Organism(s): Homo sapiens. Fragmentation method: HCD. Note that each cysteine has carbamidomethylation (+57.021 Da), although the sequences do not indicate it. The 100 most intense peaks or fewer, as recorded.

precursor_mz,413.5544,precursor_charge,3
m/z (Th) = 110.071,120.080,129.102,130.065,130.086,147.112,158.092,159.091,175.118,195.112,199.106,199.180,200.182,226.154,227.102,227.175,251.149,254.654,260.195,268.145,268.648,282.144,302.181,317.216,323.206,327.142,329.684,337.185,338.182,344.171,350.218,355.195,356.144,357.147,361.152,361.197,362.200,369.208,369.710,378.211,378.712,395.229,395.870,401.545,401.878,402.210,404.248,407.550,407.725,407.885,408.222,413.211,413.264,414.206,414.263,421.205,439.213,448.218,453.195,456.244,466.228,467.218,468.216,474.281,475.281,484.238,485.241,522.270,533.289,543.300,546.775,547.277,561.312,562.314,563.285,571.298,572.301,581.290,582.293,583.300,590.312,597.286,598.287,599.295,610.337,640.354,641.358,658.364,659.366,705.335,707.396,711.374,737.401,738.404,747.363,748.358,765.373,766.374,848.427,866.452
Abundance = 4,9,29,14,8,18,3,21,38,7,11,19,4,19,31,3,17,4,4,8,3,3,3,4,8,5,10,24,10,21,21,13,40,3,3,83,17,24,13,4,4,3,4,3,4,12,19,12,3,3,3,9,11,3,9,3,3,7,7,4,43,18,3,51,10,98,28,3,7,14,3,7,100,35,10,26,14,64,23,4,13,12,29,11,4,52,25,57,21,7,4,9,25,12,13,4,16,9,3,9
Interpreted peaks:
175.118 y1
361.197 y2
474.281 y3
561.312 y4
658.364 y5
329.684 y5^2+
378.211 y6^2+
226.154 b2
355.195 b3
484.238 b4
581.290 b5
765.373 b7
158.092 y1-17
344.171 y2-17
543.300 y4-18
640.354 y5-18
737.401 y6-18
369.208 y6-18^2+
866.452 y7-18
546.775 y9-18^2+
337.185 b3-18
466.228 b4-18
563.285 b5-18
282.144 b5-18^2+
747.363 b7-18
456.244 a4
407.550 parent-18^3+
195.112 int PP
199.106 int PE-28
227.102 int PE
356.144 int PEE
395.229 int PPSI
453.195 int PEEP
159.091 immonium W
357.147 int PEE 13C
362.200 y2 13C
369.710 y6-18^2+ 13C
407.885 parent-18^3+ 13C
408.222 parent-18^3+ 13C2
475.281 y3 13C
485.241 b4 13C
562.314 y4 13C
582.293 b5 13C
583.300 b5 13C2
641.358 y5-18 13C
659.366 y5 13C
738.404 y6-18 13C
766.374 b7 13C
What it could be:
- KPEEPPSIWR (99%)
Modified residues: none
Mass error: -3.3 ppm
Explained intensity: 71%
Backbone bonds with an ion: 8 of 9
Protein match: DNA-directed primase/polymerase protein (PRIMPOL, Q96LW4)
Location: 34-43
Neutral mass: 1237.641 Da